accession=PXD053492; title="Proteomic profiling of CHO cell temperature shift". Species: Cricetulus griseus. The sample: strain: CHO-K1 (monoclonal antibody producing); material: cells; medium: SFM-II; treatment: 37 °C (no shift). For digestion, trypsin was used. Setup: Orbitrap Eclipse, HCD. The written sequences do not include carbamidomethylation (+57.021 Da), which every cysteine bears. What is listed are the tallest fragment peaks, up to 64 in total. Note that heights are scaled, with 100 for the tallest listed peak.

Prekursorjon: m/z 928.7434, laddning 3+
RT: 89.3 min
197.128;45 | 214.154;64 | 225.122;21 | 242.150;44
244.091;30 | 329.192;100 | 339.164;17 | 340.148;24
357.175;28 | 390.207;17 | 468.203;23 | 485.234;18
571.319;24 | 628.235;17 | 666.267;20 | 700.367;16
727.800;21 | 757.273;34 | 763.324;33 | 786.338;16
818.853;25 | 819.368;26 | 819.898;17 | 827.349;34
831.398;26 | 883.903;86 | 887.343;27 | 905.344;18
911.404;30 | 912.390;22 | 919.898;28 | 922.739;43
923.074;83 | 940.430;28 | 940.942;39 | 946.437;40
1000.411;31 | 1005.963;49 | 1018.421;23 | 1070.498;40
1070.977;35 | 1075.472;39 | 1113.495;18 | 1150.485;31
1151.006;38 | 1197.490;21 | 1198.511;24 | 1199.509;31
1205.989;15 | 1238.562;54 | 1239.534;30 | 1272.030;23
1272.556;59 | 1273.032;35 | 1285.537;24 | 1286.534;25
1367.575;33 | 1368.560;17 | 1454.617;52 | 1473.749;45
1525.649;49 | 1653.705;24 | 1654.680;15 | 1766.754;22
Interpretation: QLDQCEMILQASEYEDMENKPGR
Match confidence: 0.99
Competing matches: nothing close
PTMs: only the fixed ones | Calculated mass: 2783.2201 Da | Intensity explained: 67% | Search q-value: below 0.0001 | Residues the ladder does not order: Q1-L2, N19-K20, P21-R23
Matched peaks:
- 329.19: y3+
- 571.32: y5+
- 700.37: y6+
- 831.40: y7+
- 946.44: y8+
- 1075.47: y9+
- 1238.56: y10+
- 1367.58: y11+
- 1454.62: y12+
- 727.80: y12++
- 1525.65: y13+
- 763.32: y13++
- 1653.71: y14+
- 827.35: y14++
- 883.90: y15++
- 940.43: y16++
- 1005.96: y17++
- 1070.50: y18++
- 1150.49: y19++
- 1272.03: y21++
- 242.15: b2+
- 357.18: b3+
- 485.23: b4+
- 905.34: b7+
- 1018.42: b8+
- 818.85: y14-NH3++
- 1205.99: y20-NH3++
- 225.12: b2-NH3+
- 339.16: b3-H2O+
- 340.15: b3-NH3+
- 468.20: b4-NH3+
- 628.24: b5-NH3+
- 757.27: b6-NH3+
- 887.34: b7-H2O+
- 1000.41: b8-H2O+
- 1113.50: b9-H2O+
- 214.15: a2+
- 922.74: p-H2O+++
- 923.07: p-NH3+++
- 244.09: int DQ